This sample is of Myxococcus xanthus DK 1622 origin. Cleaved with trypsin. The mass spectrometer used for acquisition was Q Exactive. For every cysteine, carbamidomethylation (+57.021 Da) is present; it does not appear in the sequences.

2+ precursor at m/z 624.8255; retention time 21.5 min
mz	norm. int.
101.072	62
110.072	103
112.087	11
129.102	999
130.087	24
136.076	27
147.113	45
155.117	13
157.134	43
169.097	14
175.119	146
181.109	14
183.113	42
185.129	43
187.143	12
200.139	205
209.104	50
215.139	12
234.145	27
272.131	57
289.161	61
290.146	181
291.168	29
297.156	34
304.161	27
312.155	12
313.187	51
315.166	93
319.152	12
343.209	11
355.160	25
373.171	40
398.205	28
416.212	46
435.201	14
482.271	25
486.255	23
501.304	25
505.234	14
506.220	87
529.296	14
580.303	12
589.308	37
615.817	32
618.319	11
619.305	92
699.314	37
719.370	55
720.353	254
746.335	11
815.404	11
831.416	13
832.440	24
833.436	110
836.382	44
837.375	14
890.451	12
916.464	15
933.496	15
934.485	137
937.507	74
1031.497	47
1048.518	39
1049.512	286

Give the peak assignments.
- y1 +R, 175.119
- y2 +N(deam), 290.146
- y4 +TD, 506.220
- y5 +I, 619.305
- y6 +T, 720.353
- y7 +L, 833.436
- y8 +T, 934.485
- y9 +D, 1049.512
- y10 2+ +K, 589.308
- b2 +AK, 200.139
- b3 +D, 315.166
- b4 +T, 416.212
- b5 +L, 529.296
- y9-H2O, 1031.497
- y10-H2O 2+, 580.303
- b2-NH3, 183.113
- b3-H2O, 297.156
- b4-H2O, 398.205
- a5, 501.304
- precursor-H2O 2+, 615.817
- int. TL-CO, 187.143
- int. TL, 215.139
- immonium R-NH3, 112.087

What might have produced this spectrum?
AKDTLTITDN(deam)R (secure)

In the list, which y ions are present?
y1, y2, y4, y5, y6, y7, y8, y9 and y10.

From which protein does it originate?
Citrate synthase (gltA, Q1D6L0), residues 2 to 12.